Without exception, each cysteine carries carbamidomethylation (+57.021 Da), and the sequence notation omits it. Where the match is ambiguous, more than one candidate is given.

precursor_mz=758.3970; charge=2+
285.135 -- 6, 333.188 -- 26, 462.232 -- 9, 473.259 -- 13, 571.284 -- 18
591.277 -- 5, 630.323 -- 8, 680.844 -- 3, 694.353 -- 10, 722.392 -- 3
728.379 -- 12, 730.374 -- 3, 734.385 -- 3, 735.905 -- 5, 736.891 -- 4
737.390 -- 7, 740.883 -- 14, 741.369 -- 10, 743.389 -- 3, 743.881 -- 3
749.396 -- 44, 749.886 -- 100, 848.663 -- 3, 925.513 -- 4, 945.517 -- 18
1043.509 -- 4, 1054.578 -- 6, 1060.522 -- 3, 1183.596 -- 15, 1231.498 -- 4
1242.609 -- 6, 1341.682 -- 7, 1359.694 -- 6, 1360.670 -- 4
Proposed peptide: KQAQDVVREEASR
ID confidence: very strong
Next best: n/a
Monoisotopic mass: 1514.7801 Da
Precursor error: -0.4 ppm
Explained intensity: 76%
Taxon: Myxococcus xanthus
Measured neutral mass: 1514.779 Da
Assignments:
285.135 -- 6 ?, 333.188 -- 26 y3, 462.232 -- 9 y4, 473.259 -- 13 y8²⁺, 571.284 -- 18 b5
591.277 -- 5 y5, 630.323 -- 8 y11²⁺, 680.844 -- 3 ?, 694.353 -- 10 y12²⁺, 722.392 -- 3 ?
728.379 -- 12 ?, 730.374 -- 3 ?, 734.385 -- 3 ?, 735.905 -- 5 ?, 736.891 -- 4 ?
737.390 -- 7 ?, 740.883 -- 14 ?, 741.369 -- 10 ?, 743.389 -- 3 ?, 743.881 -- 3 ?
749.396 -- 44 precursor-H2O²⁺, 749.886 -- 100 precursor-NH3²⁺, 848.663 -- 3 ?, 925.513 -- 4 b8, 945.517 -- 18 y8
1043.509 -- 4 y9-NH3, 1054.578 -- 6 b9, 1060.522 -- 3 y9, 1183.596 -- 15 b10, 1231.498 -- 4 ?
1242.609 -- 6 y11-NH3, 1341.682 -- 7 b12, 1359.694 -- 6 ?, 1360.670 -- 4 ?

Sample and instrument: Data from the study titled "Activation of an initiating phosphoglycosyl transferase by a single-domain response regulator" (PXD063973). Sample origin: Myxococcus xanthus DK 1622. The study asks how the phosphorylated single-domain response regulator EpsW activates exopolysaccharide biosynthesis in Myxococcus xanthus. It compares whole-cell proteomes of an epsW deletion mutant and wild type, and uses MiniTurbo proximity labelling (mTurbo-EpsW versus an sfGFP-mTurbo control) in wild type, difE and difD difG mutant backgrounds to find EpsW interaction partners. Experimental condition: strain: DK1622 background; material: cells. enzyme=trypsin. MS/MS on Orbitrap Exploris 480, fragmentation by HCD.